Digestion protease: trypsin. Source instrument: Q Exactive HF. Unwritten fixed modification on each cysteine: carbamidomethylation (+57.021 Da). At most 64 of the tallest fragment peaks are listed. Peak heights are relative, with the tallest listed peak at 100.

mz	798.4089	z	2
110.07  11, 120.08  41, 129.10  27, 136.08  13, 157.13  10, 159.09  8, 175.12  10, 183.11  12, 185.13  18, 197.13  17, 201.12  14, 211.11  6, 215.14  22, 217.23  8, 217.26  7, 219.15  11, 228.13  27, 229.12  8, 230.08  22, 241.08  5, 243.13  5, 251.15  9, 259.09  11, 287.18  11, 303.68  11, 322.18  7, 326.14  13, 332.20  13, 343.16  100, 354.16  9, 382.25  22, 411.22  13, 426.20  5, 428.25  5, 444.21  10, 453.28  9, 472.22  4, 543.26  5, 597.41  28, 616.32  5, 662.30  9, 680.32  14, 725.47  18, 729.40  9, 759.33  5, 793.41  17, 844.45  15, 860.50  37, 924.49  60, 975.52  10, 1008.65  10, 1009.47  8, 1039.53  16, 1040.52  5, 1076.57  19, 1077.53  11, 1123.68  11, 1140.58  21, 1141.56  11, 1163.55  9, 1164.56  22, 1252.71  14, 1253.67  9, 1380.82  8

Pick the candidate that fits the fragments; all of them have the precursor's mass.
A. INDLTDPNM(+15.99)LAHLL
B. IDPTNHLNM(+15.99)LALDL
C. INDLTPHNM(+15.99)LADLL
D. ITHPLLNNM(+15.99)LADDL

Answer: A
Matched b and y ion counts: 8 for A, 1 for B, 5 for C and 1 for D.

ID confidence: 99%
Explained peaks: y3 at 382.25, y4 at 453.28, y8 at 924.49, y9 at 1039.53, y10 at 1140.58, y11 at 1253.67, b2 at 228.13, b3 at 343.16, y8-CH4SO at 860.50, y10-CH4SO at 1076.57, b2-NH3 at 211.11, b3-NH3 at 326.14, internal PNM(+15.99)L at 472.22, internal PNM(+15.99)LA at 543.26, internal PNM(+15.99)LAH at 680.32, H immonium at 110.07